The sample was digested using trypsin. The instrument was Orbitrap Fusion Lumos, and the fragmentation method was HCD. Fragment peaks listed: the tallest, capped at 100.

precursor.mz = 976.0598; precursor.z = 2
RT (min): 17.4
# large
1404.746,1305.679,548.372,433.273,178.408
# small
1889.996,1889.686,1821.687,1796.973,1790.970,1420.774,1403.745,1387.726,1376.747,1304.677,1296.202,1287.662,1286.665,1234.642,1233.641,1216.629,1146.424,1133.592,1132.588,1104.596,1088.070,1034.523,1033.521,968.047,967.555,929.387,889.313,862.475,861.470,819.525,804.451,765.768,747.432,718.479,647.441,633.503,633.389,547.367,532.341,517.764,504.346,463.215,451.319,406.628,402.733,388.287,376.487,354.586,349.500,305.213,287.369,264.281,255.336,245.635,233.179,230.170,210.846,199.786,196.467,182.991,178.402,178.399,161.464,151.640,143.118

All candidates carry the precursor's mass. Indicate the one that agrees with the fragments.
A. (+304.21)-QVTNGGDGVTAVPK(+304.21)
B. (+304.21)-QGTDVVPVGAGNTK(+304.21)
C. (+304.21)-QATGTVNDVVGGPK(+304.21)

Option A. Count of matched b and y ions: 16 for A, 2 for B and 4 for C.

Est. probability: 99%
Peak identities: intact tag = 305.213; b1 = 433.273; y1 = 451.319; a2 = 504.346; b2 = 532.341; y2 = 548.372; b3 = 633.389; y3 = 647.441; y4 = 718.479; b4 = 747.432; b5 = 804.451; y5 = 819.525; b6 = 861.470; b8 = 1033.521; a9 = 1104.596; b9 = 1132.588; b10 = 1233.641; b11-H2O = 1286.665; b11 = 1304.677; b12 = 1403.745